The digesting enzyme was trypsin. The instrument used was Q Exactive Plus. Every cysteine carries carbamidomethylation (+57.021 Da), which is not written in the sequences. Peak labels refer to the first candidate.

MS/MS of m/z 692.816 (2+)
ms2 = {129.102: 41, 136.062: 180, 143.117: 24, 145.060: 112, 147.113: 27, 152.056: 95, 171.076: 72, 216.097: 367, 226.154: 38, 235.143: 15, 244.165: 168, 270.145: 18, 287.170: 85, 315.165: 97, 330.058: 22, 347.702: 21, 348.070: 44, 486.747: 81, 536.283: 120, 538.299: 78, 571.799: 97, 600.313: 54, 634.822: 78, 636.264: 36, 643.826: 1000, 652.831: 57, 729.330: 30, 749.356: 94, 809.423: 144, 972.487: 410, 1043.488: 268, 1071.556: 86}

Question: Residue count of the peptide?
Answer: Its length is 13 residues.

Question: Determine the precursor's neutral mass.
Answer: 1383.617 Da, obtained as 2 × (m/z − 1.00728).

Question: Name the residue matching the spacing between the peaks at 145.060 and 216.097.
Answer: Taking the difference yields 71.037, in agreement with alanine (A), residue mass 71.037.

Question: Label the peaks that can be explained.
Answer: p-H3PO4++ (643.826) | y9-H3PO4 (972.487) | b3 (216.097) | b11-H3PO4 (1043.488) | y2 (244.165) | y8-H3PO4 (809.423) | y10-H3PO4++ (536.283) | b2 (145.060) | y11-H3PO4++ (571.799) | b4 (315.165) | b7 (749.356) | y10-H3PO4 (1071.556) | a4 (287.170) | y9-H3PO4++ (486.747) | y6-H3PO4 (538.299) | y12-H3PO4++ (600.313) | y1-H2O (129.102) | y2-H2O (226.154) | y1 (147.113) | y7-H3PO4++ (347.702)

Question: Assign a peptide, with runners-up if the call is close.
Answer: SGAVYDRPGAS[Phospho]PK - 0.99

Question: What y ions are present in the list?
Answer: y1 and y2.

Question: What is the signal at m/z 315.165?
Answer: Peak at m/z 315.165, assigned b4: the first 4 residues (SGAV), charge 1+.

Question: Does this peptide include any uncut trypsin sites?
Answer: No, none.

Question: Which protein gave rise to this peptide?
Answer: Nuclear pore complex protein Nup160 (NUP160, Q12769), residues 1147 to 1159.